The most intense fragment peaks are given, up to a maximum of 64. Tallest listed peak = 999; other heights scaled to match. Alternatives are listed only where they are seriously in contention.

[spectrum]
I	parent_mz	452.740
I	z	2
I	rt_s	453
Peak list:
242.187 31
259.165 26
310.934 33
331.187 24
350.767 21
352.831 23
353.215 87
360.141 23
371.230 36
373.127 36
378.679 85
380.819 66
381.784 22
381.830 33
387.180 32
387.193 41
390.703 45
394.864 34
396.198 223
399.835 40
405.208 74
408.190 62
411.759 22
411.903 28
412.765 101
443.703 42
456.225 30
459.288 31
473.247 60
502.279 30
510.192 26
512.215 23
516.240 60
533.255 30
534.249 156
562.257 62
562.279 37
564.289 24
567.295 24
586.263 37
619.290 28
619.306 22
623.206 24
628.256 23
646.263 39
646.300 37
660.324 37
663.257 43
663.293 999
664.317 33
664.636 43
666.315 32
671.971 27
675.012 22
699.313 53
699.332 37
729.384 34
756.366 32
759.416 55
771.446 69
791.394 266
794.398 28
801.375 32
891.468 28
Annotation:
m/z 405.208: y3 +TER
m/z 534.249: y4 +E
m/z 663.293: y5 +E
m/z 791.394: y6 +K
m/z 396.198: y6++
m/z 242.187: b2 +LK
m/z 371.230: b3 +E
m/z 387.193: y3-H2O
m/z 516.240: y4-H2O
m/z 646.263: y5-NH3
m/z 353.215: b3-H2O
m/z 360.141: int(EET)
Call: LKEETER, 95%
Formula: C37H65N11O15
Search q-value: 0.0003
Protein's organism: Caulobacter vibrioides
Stretches of unproven order: T5-R7

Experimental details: Biological source: Caulobacter vibrioides NA1000. Recorded for this sample: strain: NA1000; medium: PYE. Proteins were cut into peptides with trypsin. Tandem mass spectra were obtained on timsTOF Pro.